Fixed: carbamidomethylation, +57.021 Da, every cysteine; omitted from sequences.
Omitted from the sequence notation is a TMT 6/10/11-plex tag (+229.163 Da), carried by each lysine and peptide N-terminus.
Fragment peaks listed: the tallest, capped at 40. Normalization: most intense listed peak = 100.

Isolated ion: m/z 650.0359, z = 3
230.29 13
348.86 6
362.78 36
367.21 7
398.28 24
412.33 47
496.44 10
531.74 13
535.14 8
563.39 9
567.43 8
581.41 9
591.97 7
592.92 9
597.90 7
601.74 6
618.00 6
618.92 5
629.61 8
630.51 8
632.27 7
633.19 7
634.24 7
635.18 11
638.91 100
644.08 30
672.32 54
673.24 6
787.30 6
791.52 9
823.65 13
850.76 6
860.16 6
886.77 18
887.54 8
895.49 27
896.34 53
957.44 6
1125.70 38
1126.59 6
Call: HKVPAAVDHTMQR, very strong
Precursor mass error: -1.0 ppm
Backbone bonds with an ion: 7 of 12
Residues the ladder does not order: P4-A5, H9-R13
Ions assigned: {"y5": 672.32, "y6": 787.30, "y8": 957.44, "y10": 1125.70, "y10++": 563.39, "y12++": 791.52, "b1": 367.21, "b2++": 362.78, "b3++": 412.33, "b5++": 496.44, "b6++": 531.74, "b7++": 581.41, "b8++": 638.91, "b3 or b11++": 823.65, "precursor-H2O+++": 644.08, "y5 13C": 673.24, "y10 13C": 1126.59}

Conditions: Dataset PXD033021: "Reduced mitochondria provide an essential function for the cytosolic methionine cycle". In terms of species, the sample is from Paratrimastix pyriformis. Sample conditions: material: cells; tmt channels: differential centrifugation subcellular fractions (LOPIT). The protease used was trypsin. The fragmentation method was CID, and the measurements were made on Orbitrap Fusion. Low-resolution MS/MS; allow 0.5 m/z on fragment masses.